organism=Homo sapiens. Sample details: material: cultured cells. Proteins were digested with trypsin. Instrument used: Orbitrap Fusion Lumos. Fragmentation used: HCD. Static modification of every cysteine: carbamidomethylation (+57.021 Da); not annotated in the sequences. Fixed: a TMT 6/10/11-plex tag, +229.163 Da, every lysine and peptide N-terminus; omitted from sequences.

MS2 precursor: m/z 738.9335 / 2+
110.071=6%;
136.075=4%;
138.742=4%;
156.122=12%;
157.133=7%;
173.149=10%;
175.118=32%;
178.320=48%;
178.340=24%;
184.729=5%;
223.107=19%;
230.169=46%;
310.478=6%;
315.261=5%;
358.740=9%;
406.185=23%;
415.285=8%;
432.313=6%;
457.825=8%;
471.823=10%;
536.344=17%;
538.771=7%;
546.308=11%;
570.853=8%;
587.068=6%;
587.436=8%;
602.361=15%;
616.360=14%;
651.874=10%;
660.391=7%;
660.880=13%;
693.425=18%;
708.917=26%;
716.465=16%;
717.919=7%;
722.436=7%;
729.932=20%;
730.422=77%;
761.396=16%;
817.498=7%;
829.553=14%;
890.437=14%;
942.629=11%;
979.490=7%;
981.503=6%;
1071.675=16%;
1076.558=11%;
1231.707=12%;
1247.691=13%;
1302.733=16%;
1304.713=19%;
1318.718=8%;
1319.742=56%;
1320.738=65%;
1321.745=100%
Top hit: KELIECAR
Confidence: 0.99
Modifications: only the fixed ones; Calculated mass: 1475.8536 Da; Bonds covered: 7 of 7; Source protein: Talin-1 (TLN1, Q9Y490); Location: 1948-1955; Order taken from the database: none
Fragment annotation:
110.071=6% (unassigned);
136.075=4% (unassigned);
138.742=4% (unassigned);
156.122=12% (unassigned);
157.133=7% (unassigned);
173.149=10% (unassigned);
175.118=32% (y1);
178.320=48% (unassigned);
178.340=24% (unassigned);
184.729=5% (unassigned);
223.107=19% (unassigned);
230.169=46% (tag ion);
310.478=6% (unassigned);
315.261=5% (unassigned);
358.740=9% (unassigned);
406.185=23% (y3);
415.285=8% (unassigned);
432.313=6% (unassigned);
457.825=8% (unassigned);
471.823=10% (b4^2);
536.344=17% (b5^2);
538.771=7% (unassigned);
546.308=11% (unassigned);
570.853=8% (unassigned);
587.068=6% (unassigned);
587.436=8% (b1);
602.361=15% (unassigned);
616.360=14% (b6^2);
651.874=10% (b7^2);
660.391=7% (unassigned);
660.880=13% (unassigned);
693.425=18% (unassigned);
708.917=26% (unassigned);
716.465=16% (b2);
717.919=7% (unassigned);
722.436=7% (unassigned);
729.932=20% (precursor-H2O^2);
730.422=77% (precursor-NH3^2);
761.396=16% (y6);
817.498=7% (unassigned);
829.553=14% (b3);
890.437=14% (y7);
942.629=11% (b4);
979.490=7% (unassigned);
981.503=6% (unassigned);
1071.675=16% (b5);
1076.558=11% (unassigned);
1231.707=12% (b6);
1247.691=13% (unassigned);
1302.733=16% (b7);
1304.713=19% (unassigned);
1318.718=8% (unassigned);
1319.742=56% (unassigned);
1320.738=65% (unassigned);
1321.745=100% (unassigned)